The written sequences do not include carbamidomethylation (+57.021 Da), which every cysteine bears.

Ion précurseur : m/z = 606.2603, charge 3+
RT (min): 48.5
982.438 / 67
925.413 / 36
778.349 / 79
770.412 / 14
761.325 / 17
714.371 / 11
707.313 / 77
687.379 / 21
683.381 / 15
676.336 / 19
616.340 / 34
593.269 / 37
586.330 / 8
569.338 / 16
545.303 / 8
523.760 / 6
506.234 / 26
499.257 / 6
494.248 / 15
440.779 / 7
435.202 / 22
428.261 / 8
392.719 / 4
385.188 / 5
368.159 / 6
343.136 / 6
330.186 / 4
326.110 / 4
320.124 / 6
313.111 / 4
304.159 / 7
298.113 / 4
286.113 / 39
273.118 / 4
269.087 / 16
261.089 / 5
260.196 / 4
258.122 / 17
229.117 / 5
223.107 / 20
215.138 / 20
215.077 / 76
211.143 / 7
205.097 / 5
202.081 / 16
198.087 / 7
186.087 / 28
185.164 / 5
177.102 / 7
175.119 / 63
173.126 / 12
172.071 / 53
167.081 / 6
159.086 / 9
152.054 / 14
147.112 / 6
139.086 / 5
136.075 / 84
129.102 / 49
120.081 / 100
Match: [Carbamyl]-GNAGQSNYGFANSAMER - strong, 85%
Calculated mass: 1815.7595 Da
Precursor error: -0.2 ppm
Share of listed intensity explained: 66%
Bond coverage: 12 of 16
From protein: Fatty acid synthase (FASN, P49327)
Species: Homo sapiens
Measured neutral mass: 1815.759 Da
Stretches of unproven order: G1-N2, Q5-Y8
Interpreted peaks:
mz,ion
120.081,F immonium
136.075,Y immonium
778.349,y7+
707.313,y6+
215.077,b2+
982.438,y9+
175.119,y1+
286.113,b3+
593.269,y5+
925.413,y8+
186.087,internal NA
506.234,y4+
435.202,y3+
258.122,a3+
761.325,y7-NH3+
202.081,internal SN
269.087,b3-NH3+
177.102,internal GF-CO
304.159,y2+
343.136,b4+
368.159,internal YGF
261.089,internal ME
205.097,internal GF
273.118,internal GQS
326.110,b4-NH3+

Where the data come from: Sample source (organism): Homo sapiens. Sample conditions: material: cancer cell line. Cleavage enzyme: trypsin. MS used: Q Exactive Plus.